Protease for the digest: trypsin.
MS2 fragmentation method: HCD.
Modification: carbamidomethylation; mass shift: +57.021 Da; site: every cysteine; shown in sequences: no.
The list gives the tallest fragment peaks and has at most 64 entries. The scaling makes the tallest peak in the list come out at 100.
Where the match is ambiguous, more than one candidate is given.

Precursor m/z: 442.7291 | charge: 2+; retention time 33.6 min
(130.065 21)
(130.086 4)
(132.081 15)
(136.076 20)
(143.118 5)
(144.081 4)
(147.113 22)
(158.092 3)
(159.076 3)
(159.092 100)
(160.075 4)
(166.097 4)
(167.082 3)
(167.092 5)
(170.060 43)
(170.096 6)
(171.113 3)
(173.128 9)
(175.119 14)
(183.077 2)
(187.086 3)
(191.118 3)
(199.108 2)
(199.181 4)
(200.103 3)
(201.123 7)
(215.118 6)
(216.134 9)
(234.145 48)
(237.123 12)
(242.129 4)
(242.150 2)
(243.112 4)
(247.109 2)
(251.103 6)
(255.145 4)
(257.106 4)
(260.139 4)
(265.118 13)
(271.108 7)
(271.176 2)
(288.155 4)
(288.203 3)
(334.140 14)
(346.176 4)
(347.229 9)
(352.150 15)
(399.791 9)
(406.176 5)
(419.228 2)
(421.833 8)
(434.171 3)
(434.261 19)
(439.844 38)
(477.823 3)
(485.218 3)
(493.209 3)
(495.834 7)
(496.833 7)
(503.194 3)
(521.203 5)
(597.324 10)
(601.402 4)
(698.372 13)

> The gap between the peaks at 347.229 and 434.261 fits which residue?
A residue mass of 87.032, that of serine (S), matches the observed gap of 87.032.

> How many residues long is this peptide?
Length: 7 residues.

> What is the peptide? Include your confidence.
WTYSISK (confident)

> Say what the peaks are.
| m/z | ion |
|---|---|
| 130.086 | y1-NH3 |
| 136.076 | Y immonium |
| 147.113 | y1 |
| 159.092 | W immonium |
| 173.128 | internal SI-CO |
| 201.123 | internal SI |
| 216.134 | y2-H2O |
| 234.145 | y2 |
| 237.123 | internal TY-CO |
| 247.109 | internal TY-H2O |
| 251.103 | internal YS |
| 260.139 | a2 |
| 265.118 | internal TY |
| 288.155 | internal SIS |
| 334.140 | internal TYS-H2O |
| 347.229 | y3 |
| 352.150 | internal TYS |
| 434.261 | y4 |
| 597.324 | y5 |
| 698.372 | y6 |

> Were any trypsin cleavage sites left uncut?
Missed sites: 0.

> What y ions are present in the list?
y1, y2, y3, y4, y5 and y6.

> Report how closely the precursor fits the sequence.
Theoretical m/z = 442.7293, thus error = -0.4 ppm.